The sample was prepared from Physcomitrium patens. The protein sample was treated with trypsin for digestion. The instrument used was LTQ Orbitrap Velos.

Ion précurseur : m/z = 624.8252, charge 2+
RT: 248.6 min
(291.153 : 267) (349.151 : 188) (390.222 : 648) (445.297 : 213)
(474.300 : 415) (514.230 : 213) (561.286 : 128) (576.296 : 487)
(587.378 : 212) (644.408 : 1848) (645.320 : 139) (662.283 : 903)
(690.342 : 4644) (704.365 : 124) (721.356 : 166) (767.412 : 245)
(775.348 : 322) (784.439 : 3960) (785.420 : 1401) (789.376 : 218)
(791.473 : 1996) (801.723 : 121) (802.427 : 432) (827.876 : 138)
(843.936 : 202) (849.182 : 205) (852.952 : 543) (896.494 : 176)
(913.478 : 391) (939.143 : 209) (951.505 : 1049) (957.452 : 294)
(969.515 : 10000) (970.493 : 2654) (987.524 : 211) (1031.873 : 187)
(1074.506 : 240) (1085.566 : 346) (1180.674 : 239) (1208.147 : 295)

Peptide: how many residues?
Residue count: 11.

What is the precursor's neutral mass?
Neutral mass: 1247.636 Da; formula: (m/z − 1.00728) × 2.

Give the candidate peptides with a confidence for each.
(pyro)-QVSC(cam)FGLSLVR
Estimated probability: 99%
Alternative assignments: -

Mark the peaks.
474.300 -> y4 | 587.378 -> y5 +L | 644.408 -> y6 +G | 791.473 -> y7 +F | 951.505 -> y8 +C(cam) | 775.348 -> b7 | 957.452 -> b9-H2O

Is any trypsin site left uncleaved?
None.